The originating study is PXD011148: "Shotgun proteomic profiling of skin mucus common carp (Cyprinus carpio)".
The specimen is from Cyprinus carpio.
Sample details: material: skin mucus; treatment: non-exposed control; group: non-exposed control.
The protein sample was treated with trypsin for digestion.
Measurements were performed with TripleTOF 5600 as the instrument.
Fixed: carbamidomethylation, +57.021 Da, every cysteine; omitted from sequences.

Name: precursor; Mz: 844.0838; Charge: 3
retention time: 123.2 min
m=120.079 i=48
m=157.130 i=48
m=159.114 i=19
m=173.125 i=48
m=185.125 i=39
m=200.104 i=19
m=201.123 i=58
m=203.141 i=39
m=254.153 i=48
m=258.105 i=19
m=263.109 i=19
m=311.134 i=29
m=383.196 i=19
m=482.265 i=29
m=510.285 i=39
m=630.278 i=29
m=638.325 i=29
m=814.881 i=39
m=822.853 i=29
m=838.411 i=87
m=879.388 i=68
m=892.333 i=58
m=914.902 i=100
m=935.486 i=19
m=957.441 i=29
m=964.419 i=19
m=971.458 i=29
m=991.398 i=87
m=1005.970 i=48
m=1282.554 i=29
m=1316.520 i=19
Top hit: LASDQDM[Oxidation]DVKYFAQEAISVLSLA
Match confidence: 90%
PTMs: oxidation on M7
Chemical formula: C111H176N26O39S
Monoisotopic mass: 2529.2309 Da
Error: -0.5 ppm
Explained intensity: 70%
Measured neutral mass: 2529.230 Da
Stretches of unproven order: L1-A2, S3-D6, M7-D8, K10-Y11, F12-Q14, S18-S21, L22-A23
Identified fragments:
  120.079 F immonium
  157.130 a(2)
  185.125 b(2)
  200.104 internal AQ
  201.123 internal IS
  203.141 y(2)
  254.153 b(3)-H2O
  630.278 b(6)
  814.881 b(14)^2
  838.411 p-NH3^3
  879.388 b(15)^2
  892.333 b(8)
  914.902 b(16)^2
  971.458 b(17)^2
  991.398 b(9)
  1005.970 b(18)-H2O^2
  1282.554 b(11)